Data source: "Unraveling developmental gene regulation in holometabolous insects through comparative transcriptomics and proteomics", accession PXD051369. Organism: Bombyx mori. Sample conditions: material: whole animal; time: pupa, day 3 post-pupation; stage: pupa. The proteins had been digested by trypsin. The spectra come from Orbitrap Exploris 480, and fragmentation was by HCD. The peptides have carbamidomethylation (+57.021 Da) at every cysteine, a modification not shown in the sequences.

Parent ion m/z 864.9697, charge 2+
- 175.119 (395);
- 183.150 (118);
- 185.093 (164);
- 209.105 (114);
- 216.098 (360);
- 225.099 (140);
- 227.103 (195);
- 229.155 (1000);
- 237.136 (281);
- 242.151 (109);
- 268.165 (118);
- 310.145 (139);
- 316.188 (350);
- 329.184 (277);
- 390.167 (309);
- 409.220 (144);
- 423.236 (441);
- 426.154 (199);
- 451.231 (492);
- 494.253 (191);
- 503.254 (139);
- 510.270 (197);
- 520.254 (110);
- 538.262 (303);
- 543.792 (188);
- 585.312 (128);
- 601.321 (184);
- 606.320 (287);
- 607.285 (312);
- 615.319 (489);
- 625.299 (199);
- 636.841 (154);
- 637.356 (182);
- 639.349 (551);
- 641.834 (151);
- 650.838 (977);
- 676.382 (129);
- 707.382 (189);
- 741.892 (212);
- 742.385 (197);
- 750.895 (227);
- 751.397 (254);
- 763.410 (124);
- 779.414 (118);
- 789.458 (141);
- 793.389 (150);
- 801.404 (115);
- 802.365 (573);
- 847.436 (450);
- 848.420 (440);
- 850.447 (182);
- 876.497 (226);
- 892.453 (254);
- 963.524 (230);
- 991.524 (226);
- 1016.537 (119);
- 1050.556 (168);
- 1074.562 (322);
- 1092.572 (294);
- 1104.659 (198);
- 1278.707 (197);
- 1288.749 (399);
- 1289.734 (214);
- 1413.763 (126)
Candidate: VDVHSSPAVVTHAISPL, 99%
Modifications: none | Molecular formula: C77H125N21O24 | Intensity explained: 55% | Bonds covered: 11 of 16 | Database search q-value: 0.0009 | Measured neutral mass: 1727.925 Da | Stretches of unproven order: V1-H4, P7-A8, P16-L17
Ions assigned: 185.093: internal SP, 209.105: internal HA, 225.099: internal HS, 229.155: y2, 237.136: internal VH, 268.165: internal PAV, 316.188: y3, 409.220: internal VTHA, 423.236: a4, 451.231: b4, 510.270: a5, 520.254: b5-H2O, 538.262: b5, 606.320: b12-H2O²⁺, 607.285: b6-H2O, 615.319: b12²⁺, 625.299: b6, 641.834: b13-H2O²⁺, 650.838: b13²⁺, 707.382: b14²⁺, 741.892: b15-H2O²⁺, 750.895: b15²⁺, 751.397: b15²⁺ isotope, 793.389: b8, 892.453: b9, 963.524: a10, 991.524: b10, 1074.562: b11-H2O, 1092.572: b11, 1104.659: y11, 1278.707: y13, 1413.763: b14